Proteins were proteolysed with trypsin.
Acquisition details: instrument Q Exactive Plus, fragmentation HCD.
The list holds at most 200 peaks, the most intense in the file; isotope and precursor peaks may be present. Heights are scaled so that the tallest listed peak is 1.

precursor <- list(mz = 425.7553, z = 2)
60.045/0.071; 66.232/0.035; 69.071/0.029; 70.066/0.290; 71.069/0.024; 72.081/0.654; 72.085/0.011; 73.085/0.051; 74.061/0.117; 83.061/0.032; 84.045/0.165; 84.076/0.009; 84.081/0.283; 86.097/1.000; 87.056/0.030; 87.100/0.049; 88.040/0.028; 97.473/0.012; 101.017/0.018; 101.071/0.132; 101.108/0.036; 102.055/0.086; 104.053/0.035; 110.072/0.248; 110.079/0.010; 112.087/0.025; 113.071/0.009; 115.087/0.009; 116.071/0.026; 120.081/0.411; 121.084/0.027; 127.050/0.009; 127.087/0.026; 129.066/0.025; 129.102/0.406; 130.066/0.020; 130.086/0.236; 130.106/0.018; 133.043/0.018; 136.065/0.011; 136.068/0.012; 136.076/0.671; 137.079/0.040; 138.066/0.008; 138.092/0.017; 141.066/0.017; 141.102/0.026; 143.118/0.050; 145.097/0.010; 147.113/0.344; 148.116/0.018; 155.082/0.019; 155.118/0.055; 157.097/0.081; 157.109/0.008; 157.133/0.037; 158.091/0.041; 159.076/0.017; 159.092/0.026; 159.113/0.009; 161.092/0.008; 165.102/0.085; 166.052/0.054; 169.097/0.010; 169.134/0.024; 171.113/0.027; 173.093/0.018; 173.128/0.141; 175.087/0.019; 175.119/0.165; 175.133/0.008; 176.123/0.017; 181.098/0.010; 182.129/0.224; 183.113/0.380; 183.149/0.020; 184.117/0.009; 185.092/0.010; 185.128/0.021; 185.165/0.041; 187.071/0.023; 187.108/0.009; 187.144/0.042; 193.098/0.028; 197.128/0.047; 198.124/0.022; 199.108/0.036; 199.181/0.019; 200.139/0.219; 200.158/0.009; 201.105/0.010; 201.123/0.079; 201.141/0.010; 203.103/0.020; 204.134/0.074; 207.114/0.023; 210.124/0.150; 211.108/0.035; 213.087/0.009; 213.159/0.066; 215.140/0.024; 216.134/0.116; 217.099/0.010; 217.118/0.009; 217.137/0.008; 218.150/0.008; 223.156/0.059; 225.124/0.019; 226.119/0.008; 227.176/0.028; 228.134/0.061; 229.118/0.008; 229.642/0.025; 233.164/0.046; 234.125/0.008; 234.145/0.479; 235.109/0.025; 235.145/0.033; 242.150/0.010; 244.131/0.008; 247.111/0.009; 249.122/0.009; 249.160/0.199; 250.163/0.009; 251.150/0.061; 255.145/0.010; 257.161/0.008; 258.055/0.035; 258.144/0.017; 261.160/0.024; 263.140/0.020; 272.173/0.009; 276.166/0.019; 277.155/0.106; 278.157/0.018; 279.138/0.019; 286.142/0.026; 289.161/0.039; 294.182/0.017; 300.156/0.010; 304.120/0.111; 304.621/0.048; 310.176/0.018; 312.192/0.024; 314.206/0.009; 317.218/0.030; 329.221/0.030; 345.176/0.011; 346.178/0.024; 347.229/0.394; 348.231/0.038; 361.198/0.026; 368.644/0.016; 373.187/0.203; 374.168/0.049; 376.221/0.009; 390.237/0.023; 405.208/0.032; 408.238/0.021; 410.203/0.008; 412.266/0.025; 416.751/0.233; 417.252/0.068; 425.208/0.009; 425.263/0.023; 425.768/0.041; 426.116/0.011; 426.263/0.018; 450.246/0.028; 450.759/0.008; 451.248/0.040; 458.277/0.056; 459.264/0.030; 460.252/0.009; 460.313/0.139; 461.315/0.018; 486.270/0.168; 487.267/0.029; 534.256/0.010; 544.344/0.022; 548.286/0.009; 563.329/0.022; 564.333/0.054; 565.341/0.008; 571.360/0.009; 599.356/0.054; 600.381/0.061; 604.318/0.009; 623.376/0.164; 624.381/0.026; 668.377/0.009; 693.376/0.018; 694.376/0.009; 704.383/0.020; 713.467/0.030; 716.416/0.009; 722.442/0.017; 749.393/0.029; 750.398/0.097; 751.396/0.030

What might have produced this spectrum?
1) QVYILSK [secure, 99%]

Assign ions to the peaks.
60.05 S immonium, 72.08 V immonium, 73.09 V immonium 13C, 84.05 Q-NH3 immonium, 84.08 K-NH3 immonium, 86.10 L/I immonium, 87.10 L/I immonium 13C, 101.07 a1+, 101.11 K immonium, 129.10 y1-H2O+, 130.09 y1-NH3+, 130.11 y1-H2O+ 13C, 136.08 Y immonium, 137.08 Y immonium 13C, 147.11 y1+, 148.12 y1+ 13C, 173.13 internal LS-CO, 183.11 internal LS-H2O, 184.12 internal LS-H2O 13C, 199.18 internal IL-CO, 200.14 a2+, 201.12 internal LS, 210.12 b2-H2O+, 211.11 b2-NH3+, 216.13 y2-H2O+, 217.12 y2-NH3+, 217.14 y2-H2O+ 13C, 227.18 internal IL, 228.13 b2+, 234.15 y2+, 235.15 internal VY-CO, 249.16 internal YI-CO, 250.16 internal YI-CO 13C, 263.14 internal VY, 277.16 internal YI, 278.16 internal YI 13C, 312.19 y5++, 314.21 internal ILS, 329.22 y3-H2O+, 347.23 y3+, 348.23 y3+ 13C, 373.19 b3-H2O+, 374.17 b3-NH3+, 376.22 internal VYI, 390.24 internal YIL, 416.75 precursor-H2O++, 417.25 precursor-H2O++ 13C, 460.31 y4+, 461.32 y4+ 13C, 486.27 b4-H2O+, 599.36 b5-H2O+, 623.38 y5+, 624.38 y5+ 13C, 722.44 y6+

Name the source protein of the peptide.
Elongation factor Tu, mitochondrial (Tufm, Q8BFR5), residues 355 to 361.

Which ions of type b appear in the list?
b2.